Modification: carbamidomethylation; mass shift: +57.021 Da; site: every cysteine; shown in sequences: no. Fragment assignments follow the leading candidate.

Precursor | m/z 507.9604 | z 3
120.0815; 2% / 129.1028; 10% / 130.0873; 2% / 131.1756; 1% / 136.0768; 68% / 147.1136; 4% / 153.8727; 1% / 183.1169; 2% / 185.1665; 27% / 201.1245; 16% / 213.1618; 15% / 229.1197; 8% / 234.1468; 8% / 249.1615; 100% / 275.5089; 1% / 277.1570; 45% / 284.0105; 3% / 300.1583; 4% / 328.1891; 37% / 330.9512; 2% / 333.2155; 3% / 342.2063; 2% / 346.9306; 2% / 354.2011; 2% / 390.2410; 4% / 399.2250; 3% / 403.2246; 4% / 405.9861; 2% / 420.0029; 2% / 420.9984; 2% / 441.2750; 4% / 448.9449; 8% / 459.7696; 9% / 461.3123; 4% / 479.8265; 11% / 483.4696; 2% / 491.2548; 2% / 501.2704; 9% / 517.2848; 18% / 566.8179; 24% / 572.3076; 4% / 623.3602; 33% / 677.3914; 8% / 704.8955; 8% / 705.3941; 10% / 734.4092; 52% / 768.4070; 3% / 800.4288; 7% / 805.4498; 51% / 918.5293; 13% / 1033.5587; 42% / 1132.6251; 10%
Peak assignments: 129.10 -> y1-H2O, 130.09 -> y1-NH3, 136.08 -> immonium Y, 147.11 -> y1, 185.17 -> internal-LV-CO, 201.12 -> internal-DL-CO, 213.16 -> internal-LV, 229.12 -> internal-DL, 234.15 -> y2, 249.16 -> a2, 277.16 -> b2, 300.16 -> internal-DLA, 328.19 -> internal-LVD, 333.22 -> y3, 390.24 -> b3, 399.23 -> internal-VDLA, 403.22 -> y8(2+), 441.28 -> internal-LVDL, 459.77 -> y9(2+), 461.31 -> y4, 491.25 -> internal-YLVD, 517.28 -> y10(2+), 566.82 -> y11(2+), 623.36 -> y12(2+), 677.39 -> y6, 704.90 -> y13(2+), 705.39 -> y13(2+)+i, 734.41 -> y7, 805.45 -> y8, 918.53 -> y9, 1033.56 -> y10, 1132.63 -> y11
Proposed peptide: LYLVDLAGSEKVSK [99%]
Error: +9.4 ppm | Explained intensity: 90% | Cleavages seen: 12 of 13

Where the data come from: Sample: Homo sapiens. Digestion: trypsin. Fragmented using HCD.